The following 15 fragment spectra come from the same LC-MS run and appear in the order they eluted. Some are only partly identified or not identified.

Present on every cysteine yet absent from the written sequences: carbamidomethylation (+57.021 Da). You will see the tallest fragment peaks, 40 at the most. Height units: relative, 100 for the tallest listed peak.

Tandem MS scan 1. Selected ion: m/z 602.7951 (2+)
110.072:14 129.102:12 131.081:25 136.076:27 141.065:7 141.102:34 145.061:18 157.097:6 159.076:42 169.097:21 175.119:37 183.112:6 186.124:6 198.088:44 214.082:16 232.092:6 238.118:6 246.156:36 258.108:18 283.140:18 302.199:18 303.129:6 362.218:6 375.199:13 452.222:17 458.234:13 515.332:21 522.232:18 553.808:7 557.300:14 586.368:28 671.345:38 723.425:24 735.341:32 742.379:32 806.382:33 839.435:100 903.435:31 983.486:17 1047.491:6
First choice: GGVT[Phospho]SHAAVVAR (more likely than not) / GGVTS[Phospho]HAAVVAR (less likely)
Localization is not certain.
Labelled peaks for the first candidate: imm H (110.072) | y1 (175.119) | a3 (186.124) | y2 (246.156) | y7^2 (362.218) | y5 (515.332) | p-H3PO4^2 (553.808) | y6 (586.368) | y7 (723.425)

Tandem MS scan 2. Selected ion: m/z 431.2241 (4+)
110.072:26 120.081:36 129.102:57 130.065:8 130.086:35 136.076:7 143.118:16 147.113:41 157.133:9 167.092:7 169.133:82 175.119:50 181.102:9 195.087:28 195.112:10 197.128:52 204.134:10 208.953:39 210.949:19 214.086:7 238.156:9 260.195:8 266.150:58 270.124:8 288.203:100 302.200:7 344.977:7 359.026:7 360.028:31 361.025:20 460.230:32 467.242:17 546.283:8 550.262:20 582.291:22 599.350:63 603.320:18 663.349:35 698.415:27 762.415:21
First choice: TTTTASPTMPNVM[Oxidation]IIK (less likely) / TTTTASPTM[Oxidation]PNVMIIK (less likely) / QDRFLHWFARM[Oxidation]AK (less likely)
Labelled peaks for the first candidate: y1-H2O (129.102) | y1-NH3 (130.086) | y1 (147.113) | y2 (260.195)

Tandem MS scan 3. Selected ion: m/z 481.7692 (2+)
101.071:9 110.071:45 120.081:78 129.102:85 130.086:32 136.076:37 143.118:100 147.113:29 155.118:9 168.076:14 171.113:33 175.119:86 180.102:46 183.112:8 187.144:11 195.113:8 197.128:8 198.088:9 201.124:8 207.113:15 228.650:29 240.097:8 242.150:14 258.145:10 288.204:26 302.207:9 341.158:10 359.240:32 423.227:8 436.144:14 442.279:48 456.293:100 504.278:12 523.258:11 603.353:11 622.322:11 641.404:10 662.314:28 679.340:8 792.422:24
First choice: AVIQQFEK (more likely than not)
Labelled peaks: imm Q (101.071) | imm F (120.081) | y1-H2O (129.102) | y1-NH3 (130.086) | a2 (143.118) | y1 (147.113) | b2 (171.113) | y2-H2O (258.145) | y3 (423.227) | y5-NH3 (662.314) | y5 (679.340) | y6 (792.422)

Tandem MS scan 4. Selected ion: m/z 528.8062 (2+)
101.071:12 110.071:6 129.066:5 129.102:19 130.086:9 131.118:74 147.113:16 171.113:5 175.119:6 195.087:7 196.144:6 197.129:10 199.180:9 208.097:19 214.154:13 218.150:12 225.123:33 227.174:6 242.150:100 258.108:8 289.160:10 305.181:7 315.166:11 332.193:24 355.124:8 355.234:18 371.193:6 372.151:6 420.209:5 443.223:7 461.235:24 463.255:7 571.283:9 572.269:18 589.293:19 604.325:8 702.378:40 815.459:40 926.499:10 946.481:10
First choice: LQIEGLVER (about even)
Labelled peaks: imm Q (101.071) | int GL (171.113) | y1 (175.119) | a2 (214.154) | b2-NH3 (225.123) | b2 (242.150) | b3 (355.234) | int QIE (371.193) | y8-H2O^2 (463.255) | y6 (702.378) | y7 (815.459) | y8-NH3 (926.499)

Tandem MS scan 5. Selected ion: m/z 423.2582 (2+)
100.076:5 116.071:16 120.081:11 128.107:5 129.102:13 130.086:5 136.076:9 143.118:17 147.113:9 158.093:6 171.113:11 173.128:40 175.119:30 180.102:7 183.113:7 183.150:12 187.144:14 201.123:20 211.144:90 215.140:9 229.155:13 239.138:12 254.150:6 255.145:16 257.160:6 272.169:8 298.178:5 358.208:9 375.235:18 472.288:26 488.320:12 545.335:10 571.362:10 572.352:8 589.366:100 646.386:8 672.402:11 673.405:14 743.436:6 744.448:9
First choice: TVSKPVSK (about even)
Labelled peaks: y1-H2O (129.102) | y1-NH3 (130.086) | y1 (147.113) | a2 (173.128) | b2-H2O (183.113) | b2 (201.123) | b5^2 (257.160) | b6-NH3^2 (298.178) | y7 (744.448)

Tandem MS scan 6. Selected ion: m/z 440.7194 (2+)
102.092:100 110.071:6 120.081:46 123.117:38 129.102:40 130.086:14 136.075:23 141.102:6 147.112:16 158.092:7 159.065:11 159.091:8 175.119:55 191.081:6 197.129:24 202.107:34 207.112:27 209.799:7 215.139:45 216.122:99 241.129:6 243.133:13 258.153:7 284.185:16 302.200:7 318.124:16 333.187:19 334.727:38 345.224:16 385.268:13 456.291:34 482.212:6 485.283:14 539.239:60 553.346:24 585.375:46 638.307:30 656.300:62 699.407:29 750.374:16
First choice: ELVGFCR (more likely than not)
Labelled peaks: imm F (120.081) | y1-NH3 (158.092) | y1 (175.119) | a2 (215.139) | b2 (243.133) | y2-NH3 (318.124) | y3 (482.212) | y4 (539.239) | y5 (638.307)

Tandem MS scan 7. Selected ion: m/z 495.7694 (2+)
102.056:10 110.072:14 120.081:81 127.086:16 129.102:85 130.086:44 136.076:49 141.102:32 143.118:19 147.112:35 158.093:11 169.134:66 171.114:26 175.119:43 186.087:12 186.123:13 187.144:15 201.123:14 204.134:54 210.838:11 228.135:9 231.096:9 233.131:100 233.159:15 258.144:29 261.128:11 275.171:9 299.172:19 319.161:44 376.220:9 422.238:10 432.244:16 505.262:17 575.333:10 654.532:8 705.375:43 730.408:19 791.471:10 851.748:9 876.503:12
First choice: M[Oxidation]LANLIDGK (highly likely)
Labelled peaks: y1-H2O (129.102) | y1-NH3 (130.086) | y1 (147.112) | y2-H2O (186.123) | y2 (204.134) | a2 (233.131) | b2 (261.128) | int LAN (299.172) | y3 (319.161) | y4 (432.244) | y7 (730.408)

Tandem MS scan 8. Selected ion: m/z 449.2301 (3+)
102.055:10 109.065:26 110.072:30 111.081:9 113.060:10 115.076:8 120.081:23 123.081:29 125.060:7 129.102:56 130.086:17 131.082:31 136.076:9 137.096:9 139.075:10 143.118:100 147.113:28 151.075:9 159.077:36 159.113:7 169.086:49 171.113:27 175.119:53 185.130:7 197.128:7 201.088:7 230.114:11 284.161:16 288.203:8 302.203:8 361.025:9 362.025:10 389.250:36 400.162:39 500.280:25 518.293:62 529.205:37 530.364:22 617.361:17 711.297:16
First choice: DFHEISVETLR (almost certain)
Labelled peaks: imm E (102.055) | imm H (110.072) | imm F (120.081) | y1 (175.119) | y2 (288.203) | y3 (389.250) | b3 (400.162) | y4-H2O (500.280) | y4 (518.293) | b4 (529.205) | y5 (617.361)

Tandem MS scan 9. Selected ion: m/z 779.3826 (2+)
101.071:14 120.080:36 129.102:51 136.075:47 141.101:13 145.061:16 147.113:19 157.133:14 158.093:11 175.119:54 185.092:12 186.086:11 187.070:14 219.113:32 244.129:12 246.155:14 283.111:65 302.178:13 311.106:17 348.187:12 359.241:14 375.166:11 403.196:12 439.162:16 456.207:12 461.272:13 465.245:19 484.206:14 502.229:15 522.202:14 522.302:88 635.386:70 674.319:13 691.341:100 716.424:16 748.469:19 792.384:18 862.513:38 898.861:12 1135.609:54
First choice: M[Oxidation]YQTILTPEGFNK (highly likely)
Labelled peaks: imm Q (101.071) | imm F (120.080) | y1-H2O (129.102) | imm Y (136.075) | y1 (147.113) | y2-NH3 (244.129) | a2 (283.111) | b2 (311.106) | b3-CH4SO (375.166) | b3 (439.162) | y4 (465.245) | b4-H2O (522.202) | y6-NH3 (674.319) | y6 (691.341) | y7 (792.384)

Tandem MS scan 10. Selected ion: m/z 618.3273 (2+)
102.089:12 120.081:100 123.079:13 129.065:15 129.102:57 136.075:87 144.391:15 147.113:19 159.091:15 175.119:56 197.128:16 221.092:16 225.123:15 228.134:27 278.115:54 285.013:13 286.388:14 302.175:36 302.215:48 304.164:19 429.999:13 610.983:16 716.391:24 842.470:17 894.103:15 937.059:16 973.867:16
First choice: no peptide assigned

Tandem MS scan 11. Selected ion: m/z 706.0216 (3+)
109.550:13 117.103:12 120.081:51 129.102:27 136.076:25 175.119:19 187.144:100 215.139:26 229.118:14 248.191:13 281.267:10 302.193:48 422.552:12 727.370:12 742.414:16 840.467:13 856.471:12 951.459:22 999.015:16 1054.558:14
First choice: unassigned

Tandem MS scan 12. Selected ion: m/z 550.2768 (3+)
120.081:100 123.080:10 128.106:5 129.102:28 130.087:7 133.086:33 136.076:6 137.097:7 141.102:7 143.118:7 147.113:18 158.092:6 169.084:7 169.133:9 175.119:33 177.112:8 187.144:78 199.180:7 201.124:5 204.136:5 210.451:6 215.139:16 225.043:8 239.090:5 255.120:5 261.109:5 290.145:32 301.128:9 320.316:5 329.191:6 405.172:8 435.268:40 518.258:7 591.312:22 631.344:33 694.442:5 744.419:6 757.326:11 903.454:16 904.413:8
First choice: no reliable match

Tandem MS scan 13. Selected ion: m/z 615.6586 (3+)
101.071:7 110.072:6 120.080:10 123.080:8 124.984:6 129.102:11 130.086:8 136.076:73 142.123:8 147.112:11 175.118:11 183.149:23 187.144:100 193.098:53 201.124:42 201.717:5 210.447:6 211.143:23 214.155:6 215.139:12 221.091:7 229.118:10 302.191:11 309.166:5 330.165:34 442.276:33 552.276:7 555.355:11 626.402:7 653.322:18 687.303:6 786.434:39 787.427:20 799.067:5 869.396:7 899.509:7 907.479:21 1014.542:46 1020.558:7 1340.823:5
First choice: no confident match
Some peaks fit a peptide that may have been co-isolated: TIDICAIGPLR, charge 2, m/z 614.84; its peaks: y1 (175.118) | b2 (215.139) | b3 (330.165) | y4 (442.276) | y6 (626.402) | y7 (786.434) | y8 (899.509) | y9 (1014.542)

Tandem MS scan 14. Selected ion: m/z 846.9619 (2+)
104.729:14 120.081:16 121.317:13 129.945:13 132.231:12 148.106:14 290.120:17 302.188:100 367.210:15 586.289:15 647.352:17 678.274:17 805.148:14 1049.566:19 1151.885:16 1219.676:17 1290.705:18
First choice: AAM[Oxidation]LAVAGFVVPEFVR (highly likely)
Labelled peaks: imm F (120.081) | b3 (290.120) | y5 (647.352) | y9 (1049.566) | y11 (1219.676) | y12 (1290.705)

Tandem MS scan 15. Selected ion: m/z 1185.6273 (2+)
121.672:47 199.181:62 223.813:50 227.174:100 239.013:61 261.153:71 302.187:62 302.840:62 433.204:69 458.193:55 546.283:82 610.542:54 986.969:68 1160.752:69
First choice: IILDDNTETIVEVQQLLGDNK (about even)
Labelled peaks: a2 (199.181) | b2 (227.174) | y2 (261.153) | y4 (433.204) | y5 (546.283)

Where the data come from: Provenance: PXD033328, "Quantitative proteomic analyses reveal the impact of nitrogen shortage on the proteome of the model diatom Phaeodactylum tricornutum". Organism of origin: Phaeodactylum tricornutum. Recorded for this sample: strain: Pt1 CCMP2561; material: cells; time: 7 days. Digested with trypsin. The instrument in this experiment was Q Exactive HF; ions were fragmented by HCD.